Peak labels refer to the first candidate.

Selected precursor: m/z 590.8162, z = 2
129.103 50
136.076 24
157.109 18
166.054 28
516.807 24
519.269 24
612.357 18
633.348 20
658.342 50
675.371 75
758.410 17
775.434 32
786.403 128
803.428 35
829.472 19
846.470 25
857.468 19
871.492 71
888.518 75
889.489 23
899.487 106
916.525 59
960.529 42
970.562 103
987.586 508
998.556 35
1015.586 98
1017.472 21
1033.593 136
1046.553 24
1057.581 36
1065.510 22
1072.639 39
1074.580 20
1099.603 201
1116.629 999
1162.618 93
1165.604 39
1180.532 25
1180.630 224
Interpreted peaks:
136.076 → imm Y
166.054 → y1
519.269 → b4
658.342 → b5-NH3
675.371 → b5
775.434 → a6
786.403 → b6-NH3
803.428 → b6
888.518 → a7
889.489 → y7-CH4SO
899.487 → b7-NH3
916.525 → b7
960.529 → y8-CH4SO
987.586 → a8
998.556 → b8-NH3
1015.586 → b8
1180.630 → parent
Best match: RAYQRQLVM[Oxidation]
How sure: firm
PTMs: oxidation on M9
Chemical formula: C50H85N17O14S
Theoretical neutral mass: 1179.6183 Da
Matched intensity: 43%
Cleavages seen: 5 of 8
Protein's organism: Homo sapiens
Neutral mass: 1179.618 Da
Order not fixed by the main ion series: R1-Q4

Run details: Sample: Homo sapiens. Sample details: material: lung tumor tissue; clinical group: non-small cell lung carcinoma; extract: MHC class I immunoprecipitation (W6/32), eluted peptides. Proteolytic digestion was not part of the sample preparation. Tandem mass spectra were obtained on orbitrap.